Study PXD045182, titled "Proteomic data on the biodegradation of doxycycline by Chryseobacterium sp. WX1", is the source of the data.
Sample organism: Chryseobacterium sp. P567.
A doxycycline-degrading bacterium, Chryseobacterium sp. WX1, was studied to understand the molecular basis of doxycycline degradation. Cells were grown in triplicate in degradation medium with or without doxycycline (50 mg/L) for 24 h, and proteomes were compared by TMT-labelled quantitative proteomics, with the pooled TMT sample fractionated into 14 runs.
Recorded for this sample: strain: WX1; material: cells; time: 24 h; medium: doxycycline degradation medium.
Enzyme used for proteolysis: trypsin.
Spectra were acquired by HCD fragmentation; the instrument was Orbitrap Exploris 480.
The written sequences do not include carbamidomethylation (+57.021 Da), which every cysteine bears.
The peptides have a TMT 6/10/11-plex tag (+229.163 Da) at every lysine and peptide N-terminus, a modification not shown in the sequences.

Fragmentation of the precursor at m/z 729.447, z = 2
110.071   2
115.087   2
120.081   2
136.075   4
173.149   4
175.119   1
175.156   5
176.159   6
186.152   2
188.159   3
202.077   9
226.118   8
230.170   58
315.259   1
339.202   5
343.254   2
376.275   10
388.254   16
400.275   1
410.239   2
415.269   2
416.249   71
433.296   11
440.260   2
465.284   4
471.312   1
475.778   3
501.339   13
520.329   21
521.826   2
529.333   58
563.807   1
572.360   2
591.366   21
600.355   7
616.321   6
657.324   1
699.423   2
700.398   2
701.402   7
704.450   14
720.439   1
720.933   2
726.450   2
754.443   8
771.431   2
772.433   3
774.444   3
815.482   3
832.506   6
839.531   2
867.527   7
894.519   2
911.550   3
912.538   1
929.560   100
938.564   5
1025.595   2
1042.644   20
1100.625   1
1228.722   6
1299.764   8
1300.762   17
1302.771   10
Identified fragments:
y1 +K 376.28
y2 +G 433.30
y3 +S 520.33
y4 +A 591.37
y5 +L 704.45
y6 +Q 832.51
y7 +P 929.56
y7 2+ 465.28
y8 +L 1042.64
y8 2+ 521.83
b1 +W 416.25
b2 +L 529.33
b4 +PQ 754.44
b5 +L 867.53
b6 +A 938.56
b7 +S 1025.60
y6-NH3 815.48
y7-H2O 911.55
y7-NH3 912.54
a1 388.25
a2 501.34
a4 726.45
a5 839.53
precursor-H2O 2+ 720.44
precursor-NH3 2+ 720.93
internal PQ 226.12
internal LPQ 339.20
internal PQLA 410.24
intact tag 230.17
Possible sequences:
- WLPQLASGK - 0.99
Theoretical neutral mass: 1456.8808 Da | Explained intensity: 78% | Bond coverage: 8 of 8 | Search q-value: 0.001 | Neutral mass: 1456.879 Da | Order not shown by the fragments: none